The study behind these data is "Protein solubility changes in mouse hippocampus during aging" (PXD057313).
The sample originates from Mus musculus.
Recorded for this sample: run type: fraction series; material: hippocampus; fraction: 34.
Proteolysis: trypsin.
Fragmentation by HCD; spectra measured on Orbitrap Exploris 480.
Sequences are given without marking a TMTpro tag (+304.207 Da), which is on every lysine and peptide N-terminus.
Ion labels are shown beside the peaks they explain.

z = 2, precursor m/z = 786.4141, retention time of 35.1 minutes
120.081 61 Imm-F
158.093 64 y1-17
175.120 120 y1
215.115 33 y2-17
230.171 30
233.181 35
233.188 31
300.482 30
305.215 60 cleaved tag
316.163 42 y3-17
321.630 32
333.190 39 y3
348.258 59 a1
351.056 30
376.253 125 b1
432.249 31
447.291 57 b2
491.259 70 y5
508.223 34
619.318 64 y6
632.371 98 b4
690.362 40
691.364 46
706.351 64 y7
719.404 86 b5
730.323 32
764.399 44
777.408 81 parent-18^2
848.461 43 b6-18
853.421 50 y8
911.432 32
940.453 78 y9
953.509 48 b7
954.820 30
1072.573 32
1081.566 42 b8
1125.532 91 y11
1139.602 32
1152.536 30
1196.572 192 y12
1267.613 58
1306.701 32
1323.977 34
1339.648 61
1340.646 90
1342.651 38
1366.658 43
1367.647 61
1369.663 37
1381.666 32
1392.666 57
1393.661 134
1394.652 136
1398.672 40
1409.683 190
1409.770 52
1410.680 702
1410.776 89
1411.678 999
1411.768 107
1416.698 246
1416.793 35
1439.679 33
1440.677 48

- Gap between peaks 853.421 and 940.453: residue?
  Gap of 87.032 observed, consistent with residue mass 87.032 for serine (S).

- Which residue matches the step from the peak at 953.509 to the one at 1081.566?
  Difference 128.057, in line with glutamine (Q) (residue mass 128.059).

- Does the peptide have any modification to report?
  No, none.

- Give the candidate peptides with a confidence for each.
  AAGQSFSQGTTGR (99%)